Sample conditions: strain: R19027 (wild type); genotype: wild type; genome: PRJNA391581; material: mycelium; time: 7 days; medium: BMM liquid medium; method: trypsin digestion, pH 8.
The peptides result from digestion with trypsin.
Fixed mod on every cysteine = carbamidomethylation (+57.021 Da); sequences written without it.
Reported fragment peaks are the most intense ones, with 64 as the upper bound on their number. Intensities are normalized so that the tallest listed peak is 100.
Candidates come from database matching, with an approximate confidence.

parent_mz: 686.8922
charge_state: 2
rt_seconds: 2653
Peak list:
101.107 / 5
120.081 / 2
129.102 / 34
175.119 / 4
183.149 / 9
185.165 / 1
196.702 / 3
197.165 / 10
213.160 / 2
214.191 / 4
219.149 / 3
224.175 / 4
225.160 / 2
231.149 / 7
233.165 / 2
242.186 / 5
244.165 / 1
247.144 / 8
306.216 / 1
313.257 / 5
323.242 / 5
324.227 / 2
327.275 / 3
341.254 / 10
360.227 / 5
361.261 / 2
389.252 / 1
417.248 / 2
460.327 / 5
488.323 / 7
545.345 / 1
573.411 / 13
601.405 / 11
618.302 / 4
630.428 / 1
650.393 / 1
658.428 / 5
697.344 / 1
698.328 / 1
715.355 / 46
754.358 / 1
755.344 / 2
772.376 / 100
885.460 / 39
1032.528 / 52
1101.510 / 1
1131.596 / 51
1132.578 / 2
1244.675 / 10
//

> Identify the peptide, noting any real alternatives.
KIVFIGPPGSAMR (confidence 99%)

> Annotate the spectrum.
mz,ion
101.107,a1
120.081,Imm-F
175.119,y1
185.165,int IV-CO
213.160,int IV
214.191,a2
219.149,int VF-CO
224.175,b2-H2O
225.160,b2-NH3
242.186,b2
247.144,int VF
313.257,a3
323.242,b3-H2O
324.227,b3-NH3
341.254,b3
360.227,int IVF
417.248,int VFIG
460.327,a4
488.323,b4
573.411,a5
601.405,b5
618.302,y6
630.428,a6
658.428,b6
697.344,y7-H2O
698.328,y7-NH3
715.355,y7
754.358,y8-H2O
755.344,y8-NH3
772.376,y8
885.460,y9
1032.528,y10
1131.596,y11
1244.675,y12

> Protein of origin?
Biotin carboxylase (SMACR_09567, A0A8S8ZG96), residues 162 to 174.

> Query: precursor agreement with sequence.
With a calculated m/z of 686.8921, the error comes to +0.1 ppm.

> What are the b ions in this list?
b2, b3, b4, b5 and b6.

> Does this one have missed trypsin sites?
The sequence shows 1: after K1.